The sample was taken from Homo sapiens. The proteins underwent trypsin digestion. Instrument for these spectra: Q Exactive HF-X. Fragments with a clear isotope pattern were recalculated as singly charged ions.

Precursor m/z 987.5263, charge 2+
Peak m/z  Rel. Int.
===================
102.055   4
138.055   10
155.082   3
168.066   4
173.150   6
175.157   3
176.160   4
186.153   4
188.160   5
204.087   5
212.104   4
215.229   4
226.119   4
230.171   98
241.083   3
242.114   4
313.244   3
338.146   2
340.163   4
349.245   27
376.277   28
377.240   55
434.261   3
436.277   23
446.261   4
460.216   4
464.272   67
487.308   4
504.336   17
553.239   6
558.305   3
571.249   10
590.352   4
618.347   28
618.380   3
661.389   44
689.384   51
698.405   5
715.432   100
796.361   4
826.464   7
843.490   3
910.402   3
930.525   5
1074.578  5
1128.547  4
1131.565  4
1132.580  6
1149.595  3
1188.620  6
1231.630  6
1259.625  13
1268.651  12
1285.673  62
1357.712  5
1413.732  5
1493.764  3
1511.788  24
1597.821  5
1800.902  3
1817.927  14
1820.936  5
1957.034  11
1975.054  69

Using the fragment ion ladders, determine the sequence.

The precursor appears at m/z 987.5263 with charge 2+; its neutral mass is 1973.038 Da.

Reading the y ions from the C-terminus, with water plus a proton (19.018) as the start:
y1 376.277: +357.259 = K(+229.16)
y2 504.336: +128.059 = Q
y3 618.380: +114.044 = N
y4 715.432: +97.052 = P
y5 843.490: +128.058 = Q
y6 930.525: +87.035 = S
y8 1074.578: +144.053 = perhaps G + S (order unknown)
y? 1188.620: +114.042 = a gap consistent with N, or G + G
y? 1285.673: +97.053 = P
y? 1413.732: +128.059 = perhaps Q, or A + G (order unknown)
y? 1597.821: +184.089 = perhaps P + S (order unknown)
From: last y ion; to: whole peptide (MH+); difference: 376.22 = F with the terminal +229.16

We read the b series from the N-terminus, starting from a proton (1.007):
b1 377.240: +376.233 = F with the terminal +229.16
b2 464.272: +87.032 = S
b4 618.347: +154.075 = perhaps G + P (order unknown)
b5 689.384: +71.037 = A
b? 1131.565: +442.181 = a stretch of undetermined residues
b? 1259.625: +128.060 = Q

Between the cleavages of b 464.272 and y 1413.732, by the precursor mass: 97.05 = P
Between the cleavages of b 618.347 and y 1413.732, by the precursor mass: 57.03 = G

So far the sequence reads [+229.1629]-FSPGAP(114.042 Da)(144.053 Da)SQPNQK[+229.1629], with masses in place of the unread parts.

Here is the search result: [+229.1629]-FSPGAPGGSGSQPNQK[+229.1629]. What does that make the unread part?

The gap of 114.042 is GG, calculated 114.043.
The gap of 144.053 is SG, calculated 144.053.
Total: 1973.037 Da calculated, 1973.038 Da from the precursor.

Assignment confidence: confident, 99%
Fragment annotation: 155.082 internal PG, 212.104 internal PN, 226.119 internal QP, 230.171 whole tag, 242.114 internal SPG, 340.163 internal QPN, 349.245 a1, 376.277 y1, 377.240 b1, 436.277 a2, 446.261 b2-18, 464.272 b2, 487.308 y2-17, 504.336 y2, 590.352 a4, 618.347 b4, 618.380 y3, 661.389 a5, 689.384 b5, 698.405 y4-17, 715.432 y4, 826.464 y5-17, 843.490 y5, 930.525 y6, 1074.578 y8, 1131.565 b11, 1188.620 y10, 1231.630 a12, 1259.625 b12, 1268.651 y11-17, 1285.673 y11, 1413.732 y13, 1493.764 y14-17, 1597.821 y15